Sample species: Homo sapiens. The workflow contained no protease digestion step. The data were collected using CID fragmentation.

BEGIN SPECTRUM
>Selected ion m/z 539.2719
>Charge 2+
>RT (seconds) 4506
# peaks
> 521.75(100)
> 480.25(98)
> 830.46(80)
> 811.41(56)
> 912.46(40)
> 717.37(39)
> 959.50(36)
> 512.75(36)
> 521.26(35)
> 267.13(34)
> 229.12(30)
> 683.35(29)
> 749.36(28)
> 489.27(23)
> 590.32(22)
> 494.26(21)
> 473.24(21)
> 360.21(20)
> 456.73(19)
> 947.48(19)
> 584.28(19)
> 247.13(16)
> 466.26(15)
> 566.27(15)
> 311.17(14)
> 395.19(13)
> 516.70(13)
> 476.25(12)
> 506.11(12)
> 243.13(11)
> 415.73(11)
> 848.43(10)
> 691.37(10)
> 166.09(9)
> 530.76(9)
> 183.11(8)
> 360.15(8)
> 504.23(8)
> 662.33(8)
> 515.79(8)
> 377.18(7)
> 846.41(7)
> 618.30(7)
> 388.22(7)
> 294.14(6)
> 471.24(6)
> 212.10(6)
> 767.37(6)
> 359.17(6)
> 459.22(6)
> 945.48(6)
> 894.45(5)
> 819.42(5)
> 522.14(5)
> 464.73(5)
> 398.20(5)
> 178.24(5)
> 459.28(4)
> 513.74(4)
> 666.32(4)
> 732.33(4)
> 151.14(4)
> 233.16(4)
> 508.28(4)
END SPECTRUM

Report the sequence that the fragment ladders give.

Taking the precursor at m/z 539.2719 with its charge of 2+, we get a neutral mass of 1076.529 Da.

y ladder (C-terminus first), start = water + proton (19.018):
y1 166.09: +147.07 = F
y2 267.13: +101.04 = T
y3 395.19: +128.06 = Q
y4 494.26: +99.07 = V
y6 767.37: +273.11 = a mass that would fit S + W
From the last y ion to the intact peptide (MH+): 310.17 = a gap, not read here

b ladder, read from the N-terminal end, beginning with a proton (1.007):
b2 212.10: +211.09 = a mass that would fit N + P
b3 311.17: +99.07 = V
b4 398.20: +87.03 = S
b5 584.28: +186.08 = W
b6 683.35: +99.07 = V
b7 811.41: +128.06 = Q
b8 912.46: +101.05 = T
End of the b ladder to MH+ - H2O: 147.07 = F

Result: [211.09]VSWVQTF, incomplete where a mass is shown.

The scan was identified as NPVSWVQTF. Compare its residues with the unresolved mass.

- NP: calculated 211.096, observed 211.09
Calculated mass 1076.529 Da; observed 1076.529 Da.

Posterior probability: 99%
Peak labels:
  166.09 y(1)
  267.13 y(2)
  395.19 y(3)
  494.26 y(4)
  767.37 y(6)
  212.10 b(2)
  311.17 b(3)
  398.20 b(4)
  584.28 b(5)
  683.35 b(6)
  811.41 b(7)
  912.46 b(8)
  377.18 y(3)-18
  476.25 y(4)-18
  662.33 y(5)-18
  749.36 y(6)-18
  848.43 y(7)-18
  945.48 y(8)-18
  294.14 b(3)-17
  566.27 b(5)-18
  666.32 b(6)-17
  894.45 b(8)-18
Apparently also in the isolation window: FLSELTQQL, charge 2, m/z 539.79; its peaks: y(3) 388.22, y(4) 489.27, b(5) 590.32, b(6) 691.37, b(7) 819.42